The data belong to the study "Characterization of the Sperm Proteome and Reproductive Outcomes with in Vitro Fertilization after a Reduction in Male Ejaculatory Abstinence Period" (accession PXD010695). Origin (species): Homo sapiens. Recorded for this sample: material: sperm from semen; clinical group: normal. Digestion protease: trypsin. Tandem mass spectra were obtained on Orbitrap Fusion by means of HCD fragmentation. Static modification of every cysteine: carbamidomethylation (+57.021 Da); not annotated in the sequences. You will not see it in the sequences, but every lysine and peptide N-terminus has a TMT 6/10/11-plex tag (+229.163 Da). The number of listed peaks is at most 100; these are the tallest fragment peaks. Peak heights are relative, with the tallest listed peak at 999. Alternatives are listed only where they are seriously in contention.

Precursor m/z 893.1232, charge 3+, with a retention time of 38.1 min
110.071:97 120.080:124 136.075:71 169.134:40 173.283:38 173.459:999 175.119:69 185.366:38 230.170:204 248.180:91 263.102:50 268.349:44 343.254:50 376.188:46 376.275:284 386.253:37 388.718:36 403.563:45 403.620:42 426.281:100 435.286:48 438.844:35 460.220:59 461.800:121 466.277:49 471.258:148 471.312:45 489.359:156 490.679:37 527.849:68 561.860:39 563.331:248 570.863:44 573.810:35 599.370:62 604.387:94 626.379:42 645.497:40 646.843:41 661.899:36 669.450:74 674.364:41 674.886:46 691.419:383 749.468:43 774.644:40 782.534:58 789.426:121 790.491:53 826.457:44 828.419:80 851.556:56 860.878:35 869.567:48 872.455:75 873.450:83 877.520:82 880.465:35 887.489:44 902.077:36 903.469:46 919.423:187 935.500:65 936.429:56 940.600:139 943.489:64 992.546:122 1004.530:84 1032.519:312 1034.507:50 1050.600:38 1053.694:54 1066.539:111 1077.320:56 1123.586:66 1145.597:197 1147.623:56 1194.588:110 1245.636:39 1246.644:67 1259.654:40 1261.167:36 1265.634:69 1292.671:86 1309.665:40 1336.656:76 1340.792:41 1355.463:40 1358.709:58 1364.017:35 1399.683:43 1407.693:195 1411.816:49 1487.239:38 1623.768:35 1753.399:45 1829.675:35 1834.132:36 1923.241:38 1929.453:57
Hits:
1. LQQCCILFDFMDSVSDLK (prob. 99%)
Modifications: only the fixed ones | Molecular formula: C112[13C]8H191N25[15N]2O35S3 | From protein: Serine/threonine-protein phosphatase 2A 56 kDa regulatory subunit alpha isoform (PPP2R5A, Q15172) | Position in protein: 75-92 | Species: Homo sapiens
Peak identities: immonium F = 120.080; intact tag = 230.170; b1 = 343.254; int. LFD = 376.188; y1 = 376.275; b2 = 471.312; y2 = 489.359; b3 = 599.370; y3 = 604.387; y4 = 691.419; y5 = 790.491; y6 = 877.520; b5 = 919.423; y7 = 992.546; b6 = 1032.519; y8 = 1123.586; b7 = 1145.597; b8 = 1292.671; b9 = 1407.693
Another precursor seems to contribute: ILGGVISAISEAAAQYNPEPPPPR [z=3] - y1 = 175.119; y4 = 466.277; y5 = 563.331; b5 = 669.450; b6 = 782.534; y7 = 789.426; b7 = 869.567; y8 = 903.469; b8 = 940.600; y10 = 1194.588; y11 = 1265.634; y12 = 1336.656; b12 = 1340.792; y15 = 1623.768